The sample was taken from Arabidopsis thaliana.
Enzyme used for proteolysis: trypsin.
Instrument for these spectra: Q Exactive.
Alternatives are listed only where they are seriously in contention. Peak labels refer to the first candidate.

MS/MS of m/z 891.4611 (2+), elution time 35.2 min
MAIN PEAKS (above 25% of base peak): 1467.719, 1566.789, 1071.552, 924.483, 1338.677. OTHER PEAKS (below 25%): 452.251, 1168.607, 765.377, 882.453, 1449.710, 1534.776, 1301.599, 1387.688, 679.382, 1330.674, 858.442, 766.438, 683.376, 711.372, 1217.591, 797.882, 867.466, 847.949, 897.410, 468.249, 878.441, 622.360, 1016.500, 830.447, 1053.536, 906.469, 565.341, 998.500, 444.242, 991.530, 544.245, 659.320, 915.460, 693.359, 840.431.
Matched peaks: 444.242 is b4, 452.251 is y4, 565.341 is y5, 622.360 is y6, 679.382 is y7, 683.376 is a7, 693.359 is b7-H2O, 711.372 is b7, 830.447 is a8, 840.431 is b8-H2O, 847.949 is y17++, 858.442 is b8, 867.466 is y9, 882.453 is prec-H2O++, 906.469 is y10-H2O, 915.460 is b9, 924.483 is y10, 998.500 is b10-H2O, 1016.500 is b10, 1053.536 is y11-H2O, 1071.552 is y11, 1217.591 is b13, 1330.674 is b14, 1338.677 is y14, 1387.688 is b15, 1449.710 is y15-H2O, 1467.719 is y15, 1534.776 is b16, 1566.789 is y16
Possible identities:
1. SKVED(-18.01)GIFGTSGGIGFTK	85%
Precursor error: +4.5 ppm | Bond coverage: 14 of 17 | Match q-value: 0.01 | Precursor neutral mass: 1780.908 Da